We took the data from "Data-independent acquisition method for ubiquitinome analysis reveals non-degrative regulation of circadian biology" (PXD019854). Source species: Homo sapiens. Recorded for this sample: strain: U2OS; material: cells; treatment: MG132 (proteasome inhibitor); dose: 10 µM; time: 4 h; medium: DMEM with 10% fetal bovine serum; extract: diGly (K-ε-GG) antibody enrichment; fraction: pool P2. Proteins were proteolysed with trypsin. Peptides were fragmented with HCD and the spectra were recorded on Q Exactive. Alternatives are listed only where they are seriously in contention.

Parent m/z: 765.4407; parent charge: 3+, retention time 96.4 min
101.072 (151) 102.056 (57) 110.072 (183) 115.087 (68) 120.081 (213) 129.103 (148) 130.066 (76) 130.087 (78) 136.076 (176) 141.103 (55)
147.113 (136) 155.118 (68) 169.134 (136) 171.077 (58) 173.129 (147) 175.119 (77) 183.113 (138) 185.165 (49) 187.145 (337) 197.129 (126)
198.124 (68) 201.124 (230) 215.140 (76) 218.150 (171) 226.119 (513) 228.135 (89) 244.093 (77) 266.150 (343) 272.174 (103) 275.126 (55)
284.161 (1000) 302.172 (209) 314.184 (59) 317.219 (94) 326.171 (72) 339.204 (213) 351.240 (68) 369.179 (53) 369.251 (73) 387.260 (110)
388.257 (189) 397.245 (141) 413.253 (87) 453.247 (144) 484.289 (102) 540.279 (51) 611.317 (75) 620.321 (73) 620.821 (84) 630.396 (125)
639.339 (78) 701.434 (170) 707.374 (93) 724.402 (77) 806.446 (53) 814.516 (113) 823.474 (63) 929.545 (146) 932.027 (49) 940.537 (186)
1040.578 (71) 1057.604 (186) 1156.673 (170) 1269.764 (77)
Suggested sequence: ISTLPQLNSALVQDLAK[+114.0429]AVAK - very high
Modified residues: a diglycine remnant of ubiquitin on K17
Mass error: -0.1 ppm
Backbone bonds with an ion: 14 of 20
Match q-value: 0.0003
Protein match: G2/mitotic-specific cyclin-B1 (CCNB1, P14635)
Position in protein: 412-432
Precursor neutral mass: 2293.300 Da
Stretches of unproven order: I1-S2, P5-A10
Peak annotations: 147.113 y1; 218.150 y2; 317.219 y3; 388.257 y4; 630.396 y5; 701.434 y6; 814.516 y7; 929.545 y8; 1057.604 y9; 1156.673 y10; 1269.764 y11; 940.537 y17++; 201.124 b2; 302.172 b3; 129.103 y1-H2O; 130.087 y1-NH3; 1040.578 y9-NH3; 932.027 y17-NH3++; 183.113 b2-H2O; 284.161 b3-H2O; 397.245 b4-H2O; 173.129 a2; 187.145 int(TL-CO); 197.129 int(TL-H2O); 198.124 int(PQ-CO); 215.140 int(TL); 226.119 int(PQ); 228.135 int(LN); 244.093 int(QD); 314.184 int(AK[+114.0429]); 339.204 int(LPQ); 413.253 int(K[+114.0429]AV); 453.247 int(PQLN); 484.289 int(AK[+114.0429]AV); 540.279 int(PQLNS); 611.317 int(PQLNSA); 101.072 imm. Q